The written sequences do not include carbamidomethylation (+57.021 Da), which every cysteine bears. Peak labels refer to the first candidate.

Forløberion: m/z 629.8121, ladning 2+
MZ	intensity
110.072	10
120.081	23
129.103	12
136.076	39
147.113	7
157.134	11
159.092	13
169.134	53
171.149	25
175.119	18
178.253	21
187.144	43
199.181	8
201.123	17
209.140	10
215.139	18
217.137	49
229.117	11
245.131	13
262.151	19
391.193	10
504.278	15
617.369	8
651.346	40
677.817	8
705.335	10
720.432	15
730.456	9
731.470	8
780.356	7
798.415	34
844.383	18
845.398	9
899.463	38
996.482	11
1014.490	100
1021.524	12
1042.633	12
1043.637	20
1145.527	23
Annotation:
175.12: y1 +R
262.15: y2 +S
391.19: y3 +E
504.28: y4 +I
651.35: y5 +F
798.42: y6 +F
899.46: y7 +T
1014.49: y8 +D
1145.53: y9 +M
245.13: b2 +LM
996.48: y8-H2O
217.14: a2
120.08: imm(F)
Putative peptide: LMDTFFIESR, 99%
Mods: none | Chemical formula: C57H87N13O17S | Theoretical neutral mass: 1257.6064 Da | Precursor error: +2.6 ppm | Measured neutral mass: 1257.610 Da | Order not shown by the fragments: none

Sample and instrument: Sampled organism(s): Moorella thermoacetica ATCC 39073. Sample conditions: strain: ATCC 39073. The protease here was trypsin. MS instrument: Orbitrap Fusion Lumos | fragmentation: HCD.